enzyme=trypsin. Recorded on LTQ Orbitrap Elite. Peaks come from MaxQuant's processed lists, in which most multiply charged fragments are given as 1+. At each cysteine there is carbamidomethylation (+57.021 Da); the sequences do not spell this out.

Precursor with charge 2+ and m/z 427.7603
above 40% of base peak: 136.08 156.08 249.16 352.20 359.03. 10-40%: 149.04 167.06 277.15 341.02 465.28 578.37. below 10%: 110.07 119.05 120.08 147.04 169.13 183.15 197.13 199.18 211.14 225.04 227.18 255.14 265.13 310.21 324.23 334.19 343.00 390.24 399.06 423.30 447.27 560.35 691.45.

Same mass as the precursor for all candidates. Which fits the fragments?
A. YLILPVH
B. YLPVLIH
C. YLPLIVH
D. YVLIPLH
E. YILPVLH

YLILPVH, labeled A. Ion matches (b and y): 8 for A, 4 for B, 5 for C, 2 for D and 6 for E.

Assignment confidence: high
Marked peaks: y1 at 156.08 | y2 at 255.14 | y3 at 352.20 | y4 at 465.28 | y5 at 578.37 | y6 at 691.45 | b2 at 277.15 | b3 at 390.24 | y3-H2O at 334.19 | y4-H2O at 447.27 | a2 at 249.16 | internal PV-CO at 169.13 | internal LP-CO at 183.15 | internal PV at 197.13 | internal LI-CO at 199.18 | internal LP at 211.14 | internal LI at 227.18 | internal LPV at 310.21 | internal ILP at 324.23 | internal ILPV at 423.30 | imm. H at 110.07 | imm. Y at 136.08